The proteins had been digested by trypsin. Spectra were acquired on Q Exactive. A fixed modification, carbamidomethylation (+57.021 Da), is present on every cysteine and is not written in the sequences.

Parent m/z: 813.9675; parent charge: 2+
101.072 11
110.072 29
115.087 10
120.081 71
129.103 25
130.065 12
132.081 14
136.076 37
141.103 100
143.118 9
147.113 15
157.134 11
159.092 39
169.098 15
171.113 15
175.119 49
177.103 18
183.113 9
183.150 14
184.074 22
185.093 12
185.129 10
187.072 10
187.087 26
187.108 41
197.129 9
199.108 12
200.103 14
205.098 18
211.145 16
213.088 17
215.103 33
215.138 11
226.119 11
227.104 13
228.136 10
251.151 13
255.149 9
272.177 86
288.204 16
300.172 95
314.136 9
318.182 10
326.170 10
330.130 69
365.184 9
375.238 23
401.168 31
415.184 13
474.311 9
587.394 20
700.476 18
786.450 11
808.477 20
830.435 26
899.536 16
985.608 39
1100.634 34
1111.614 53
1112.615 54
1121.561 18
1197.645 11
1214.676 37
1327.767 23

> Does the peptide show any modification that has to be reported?
Yes, the peptide has deamidation on N5.

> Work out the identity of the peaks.
- 159.092: imm W
- 175.119: y1
- 272.177: a2
- 288.204: y2
- 300.172: b2
- 375.238: y3
- 401.168: int N[Deamidated]GDI
- 474.311: y4
- 587.394: y5
- 700.476: y6
- 985.608: y9
- 1100.634: y10
- 1197.645: y11-NH3
- 1214.676: y11
- 1327.767: y12

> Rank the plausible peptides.
IWINN[Deamidated]GDIILVSLR
Confidence: confident
Competing matches: n/a

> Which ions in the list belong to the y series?
y1, y2, y3, y4, y5, y6, y9, y10, y11 and y12.